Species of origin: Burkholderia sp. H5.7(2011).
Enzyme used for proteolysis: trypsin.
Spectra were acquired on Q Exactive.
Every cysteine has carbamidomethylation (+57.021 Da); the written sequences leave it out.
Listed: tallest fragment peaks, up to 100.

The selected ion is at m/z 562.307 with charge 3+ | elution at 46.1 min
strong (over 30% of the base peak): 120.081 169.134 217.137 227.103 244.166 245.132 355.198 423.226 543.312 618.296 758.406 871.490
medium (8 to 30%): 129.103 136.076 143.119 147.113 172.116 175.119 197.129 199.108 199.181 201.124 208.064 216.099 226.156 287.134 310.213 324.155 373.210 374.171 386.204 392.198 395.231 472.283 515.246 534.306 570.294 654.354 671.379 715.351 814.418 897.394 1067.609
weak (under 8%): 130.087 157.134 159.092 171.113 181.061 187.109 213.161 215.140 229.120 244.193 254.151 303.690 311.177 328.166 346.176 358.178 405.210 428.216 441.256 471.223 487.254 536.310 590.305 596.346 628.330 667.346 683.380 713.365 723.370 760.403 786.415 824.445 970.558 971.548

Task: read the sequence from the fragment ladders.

A precursor at m/z 562.307 with charge 3+ means a neutral mass of 1683.899 Da.

y series, C-terminal residue first, counted from water plus a proton (19.018):
y1 147.113: +128.095 = K
y2 244.166: +97.053 = P
y3 373.210: +129.044 = E
y4 472.283: +99.073 = V
y5 543.312: +71.029 = A
y6 671.379: +128.067 = Q
y7 758.406: +87.027 = S
y8 871.490: +113.084 = L/I
y9 970.558: +99.068 = V
y10 1067.609: +97.051 = P
Last y -> MH+ (whole peptide): 617.30 = an unassigned stretch

Reading the b ions from the N-terminus, with a proton (1.007) as the start:
b2 245.132: +244.125 = a gap that may be F + P, or L/I + M (this step gives no order)
b3 392.198: +147.066 = F
b5 618.296: +226.098 = a gap that may be E + P (this step gives no order)
b6 715.351: +97.055 = P
b7 814.418: +99.067 = V

Result: <244.125>F<226.098>PVLSQAVEPK, incomplete where a mass is shown. Each L may be isoleucine.

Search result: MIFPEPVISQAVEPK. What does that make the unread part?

244.125: MI, 244.125 by calculation
226.098: PE, 226.095 by calculation
The whole peptide comes to 1683.891 Da, against 1683.899 measured.

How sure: 0.99
Ion assignments: 120.081: F immonium, 129.103: y1-H2O, 130.087: y1-NH3, 143.119: AV-CO internal, 147.113: y1, 169.134: PV-CO internal, 171.113: AV internal, 187.109: y3++, 197.129: PV internal, 199.108: PE-CO internal, 201.124: IS internal, 213.161: VI internal, 216.099: SQ internal, 217.137: a2, 226.156: y2-H2O, 227.103: PE internal, 229.120: VE internal, 244.166: y2, 245.132: b2, 287.134: SQA internal, 310.213: PVI internal, 324.155: PEP internal, 355.198: y3-H2O, 373.210: y3, 374.171: FPE internal, 386.204: SQAV internal, 392.198: b3, 423.226: PEPV internal, 428.216: QAVE internal, 471.223: FPEP internal, 472.283: y4, 487.254: IFPE internal, 534.306: y10++, 536.310: PEPVI internal, 543.312: y5, 590.305: a5, 618.296: b5, 654.354: y6-NH3, 671.379: y6, 715.351: b6, 758.406: y7, 814.418: b7, 871.490: y8, 970.558: y9, 1067.609: y10